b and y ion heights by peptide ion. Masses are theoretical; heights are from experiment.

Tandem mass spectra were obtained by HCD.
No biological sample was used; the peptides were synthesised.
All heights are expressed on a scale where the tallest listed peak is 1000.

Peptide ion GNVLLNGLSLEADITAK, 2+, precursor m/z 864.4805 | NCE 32
{147.113, 50}[y1] {172.072, 580}[b2] {218.150, 70}[y2] {271.140, 1000}[b3] {319.198, 220}[y3]
{384.224, 340}[b4] {432.282, 160}[y4] {497.308, 110}[b5] {547.309, 120}[y5] {611.351, 20}[b6]
{618.346, 190}[y6] {668.373, 40}[b7] {747.388, 200}[y7] {781.457, 30}[b8] {860.472, 160}[y8]
{947.504, 470}[y9] {1060.589, 100}[y10] {1117.610, 360}[y11] {1231.653, 510}[y12] {1344.737, 300}[y13]
{1457.821, 80}[y14]

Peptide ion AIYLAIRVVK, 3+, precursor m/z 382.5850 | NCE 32
{147.113, 180}[y1] {173.128, 30}[y3++] {185.128, 170}[b2] {246.181, 40}[y2] {307.721, 10}[y5++]
{343.240, 80}[y6++] {345.250, 10}[y3] {348.192, 40}[b3] {399.782, 140}[y7++] {481.313, 90}[y8++]
{501.351, 60}[y4] {614.435, 170}[y5] {685.472, 1000}[y6] {798.556, 350}[y7] {961.619, 20}[y8]

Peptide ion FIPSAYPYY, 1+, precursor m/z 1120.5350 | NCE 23
{261.160, 10}[b2] {345.145, 10}[y2] {442.197, 530}[y3] {516.282, 110}[b5] {605.261, 270}[y4]
{676.298, 30}[y5] {679.345, 1000}[b6] {776.398, 50}[b7] {860.383, 880}[y7] {939.461, 70}[b8]